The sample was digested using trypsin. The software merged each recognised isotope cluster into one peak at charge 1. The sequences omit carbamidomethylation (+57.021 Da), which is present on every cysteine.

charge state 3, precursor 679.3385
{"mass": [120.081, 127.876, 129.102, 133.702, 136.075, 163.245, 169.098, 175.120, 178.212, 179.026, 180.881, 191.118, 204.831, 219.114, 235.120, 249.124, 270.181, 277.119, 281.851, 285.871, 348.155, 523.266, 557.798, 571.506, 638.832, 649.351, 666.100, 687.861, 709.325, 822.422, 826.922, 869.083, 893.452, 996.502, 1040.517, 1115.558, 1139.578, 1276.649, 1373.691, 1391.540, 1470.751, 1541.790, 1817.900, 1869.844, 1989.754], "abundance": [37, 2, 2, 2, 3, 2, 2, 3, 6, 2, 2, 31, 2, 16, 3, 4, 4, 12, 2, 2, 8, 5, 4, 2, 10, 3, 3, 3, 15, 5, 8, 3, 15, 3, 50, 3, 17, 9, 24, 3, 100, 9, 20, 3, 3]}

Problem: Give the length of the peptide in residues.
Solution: Peptide length = 18 residues.

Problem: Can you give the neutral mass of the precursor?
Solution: In daltons, 2034.994, from (m/z − 1.00728) × 3.

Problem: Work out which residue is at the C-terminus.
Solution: Arginine (R).

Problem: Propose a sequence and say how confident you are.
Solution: AFFEAPPHVFAIADNAYR
Confidence: 98%
Runners-up: n/a

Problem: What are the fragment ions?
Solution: 175.12: y1 +R; 523.27: y4 +NAY; 709.33: y6 +AD; 822.42: y7 +I; 893.45: y8 +A; 1040.52: y9 +F; 1139.58: y10 +V; 1276.65: y11 +H; 638.83: y11^2+; 1373.69: y12 +P; 1470.75: y13 +P; 1541.79: y14 +A; 1817.90: y16 +FE; 219.11: b2 +AF; 996.50: b9; 826.92: y15-H2O^2+; 191.12: a2; 169.10: internal AP; 235.12: internal PH; 249.12: internal FE-CO; 277.12: internal FE; 348.16: internal FEA; 649.35: internal PPHVFA; 120.08: immonium F; 136.08: immonium Y

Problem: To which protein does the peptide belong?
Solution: Unconventional myosin IC isoform X1 (LOC118269340, A0A9R0DYY0, Spodoptera frugiperda), residues 130 to 147; it is shared, with other genes numbering 1.

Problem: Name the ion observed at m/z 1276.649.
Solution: m/z 1276.649: y11, the last 11 residues (HVFAIADNAYR), charge 1+.

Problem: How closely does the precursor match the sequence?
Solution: Theory gives m/z 679.3390; the error is then -0.7 ppm.

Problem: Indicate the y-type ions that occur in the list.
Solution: y1, y4, y6, y7, y8, y9, y10, y11, y12, y13, y14 and y16.